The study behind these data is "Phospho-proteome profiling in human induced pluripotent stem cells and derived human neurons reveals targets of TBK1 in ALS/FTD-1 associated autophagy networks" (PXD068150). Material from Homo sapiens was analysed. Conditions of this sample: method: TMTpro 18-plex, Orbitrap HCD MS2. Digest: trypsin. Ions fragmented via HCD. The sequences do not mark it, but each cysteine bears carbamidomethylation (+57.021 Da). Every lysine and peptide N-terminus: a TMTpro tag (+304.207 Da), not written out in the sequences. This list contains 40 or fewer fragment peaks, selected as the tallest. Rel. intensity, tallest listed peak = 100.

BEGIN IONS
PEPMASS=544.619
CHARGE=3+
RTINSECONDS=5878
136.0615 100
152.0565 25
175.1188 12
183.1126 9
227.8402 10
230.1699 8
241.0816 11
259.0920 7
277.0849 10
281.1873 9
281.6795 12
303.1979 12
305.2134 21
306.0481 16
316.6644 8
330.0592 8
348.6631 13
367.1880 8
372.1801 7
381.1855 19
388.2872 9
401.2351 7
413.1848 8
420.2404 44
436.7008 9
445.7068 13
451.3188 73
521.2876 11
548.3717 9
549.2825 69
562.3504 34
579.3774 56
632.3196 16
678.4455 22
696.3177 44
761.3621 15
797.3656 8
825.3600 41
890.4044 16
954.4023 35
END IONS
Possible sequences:
  DEM(+15.99)EEVQK (very high)
Modified residues: oxidation on M3
Molecular formula: C56[13C]14H116N12[15N]4O25S
Monoisotopic mass: 1630.8369 Da
Backbone bonds with an ion: 7 of 7
Organism: Homo sapiens
Order not fixed by the main ion series: none
Identified fragments: y1 (451.3188), y2 (579.3774), y3 (678.4455), b1 (420.2404), b2 (549.2825), b3 (696.3177), b4 (825.3600), b5 (954.4023), y2-NH3 (562.3504), y2-NH3^2+ (281.6795), b3-CH4SO (632.3196), b4-CH4SO (761.3621), b5-CH4SO (890.4044), a2 (521.2876), a4 (797.3656), int EE-H2O (241.0816), int EE (259.0920), int EM(+15.99) (277.0849), whole tag (305.2134)